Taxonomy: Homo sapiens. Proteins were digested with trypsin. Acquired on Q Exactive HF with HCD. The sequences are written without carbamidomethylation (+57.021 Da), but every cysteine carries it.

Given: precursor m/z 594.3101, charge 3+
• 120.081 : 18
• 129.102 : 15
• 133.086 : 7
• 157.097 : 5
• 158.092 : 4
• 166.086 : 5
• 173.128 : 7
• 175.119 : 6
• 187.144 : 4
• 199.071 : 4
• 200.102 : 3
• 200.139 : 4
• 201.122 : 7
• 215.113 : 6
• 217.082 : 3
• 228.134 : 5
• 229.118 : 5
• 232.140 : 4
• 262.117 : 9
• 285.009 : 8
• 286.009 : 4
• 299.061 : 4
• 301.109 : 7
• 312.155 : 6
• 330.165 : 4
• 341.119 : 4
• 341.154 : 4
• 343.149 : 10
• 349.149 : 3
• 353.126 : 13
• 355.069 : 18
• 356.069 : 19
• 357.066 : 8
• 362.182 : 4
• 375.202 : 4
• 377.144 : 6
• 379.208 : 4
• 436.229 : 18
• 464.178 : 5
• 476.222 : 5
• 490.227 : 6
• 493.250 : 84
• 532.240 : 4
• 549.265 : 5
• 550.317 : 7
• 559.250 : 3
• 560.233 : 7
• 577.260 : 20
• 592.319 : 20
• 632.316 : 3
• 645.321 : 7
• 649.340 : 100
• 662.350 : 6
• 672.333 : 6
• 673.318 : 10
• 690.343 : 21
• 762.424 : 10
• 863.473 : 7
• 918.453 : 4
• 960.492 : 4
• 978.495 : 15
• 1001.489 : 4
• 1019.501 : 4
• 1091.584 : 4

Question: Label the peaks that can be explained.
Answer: {"175.119": "y1", "232.140": "y2", "379.208": "y3", "436.229": "y4", "493.250": "y5", "592.319": "y6", "649.340": "y7", "762.424": "y8", "863.473": "y9", "978.495": "y10", "1091.584": "y11", "201.122": "b2", "577.260": "b5", "690.343": "b6", "918.453": "b8", "1019.501": "b9", "158.092": "y1-NH3", "215.113": "y2-NH3", "362.182": "y3-NH3", "476.222": "y5-NH3", "632.316": "y7-NH3", "960.492": "y10-H2O", "559.250": "b5-H2O", "560.233": "b5-NH3", "672.333": "b6-H2O", "673.318": "b6-NH3", "1001.489": "b9-H2O", "173.128": "a2", "549.265": "a5", "662.350": "a6", "129.102": "int. GV-CO", "157.097": "int. GV", "199.071": "int. DT-H2O", "200.139": "int. NI-CO", "217.082": "int. DT", "228.134": "int. NI", "229.118": "int. ID", "262.117": "int. FN", "312.155": "int. IDT-H2O", "330.165": "int. IDT", "375.202": "int. FNI", "377.144": "int. DFN", "464.178": "int. SDFN", "490.227": "int. DFNI", "120.081": "immonium F"}

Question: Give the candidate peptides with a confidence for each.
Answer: LSDFNIIDTLGVGGFGR 0.99

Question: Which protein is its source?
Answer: cGMP-dependent protein kinase 1 (PRKG1, Q13976), residues 357 to 373.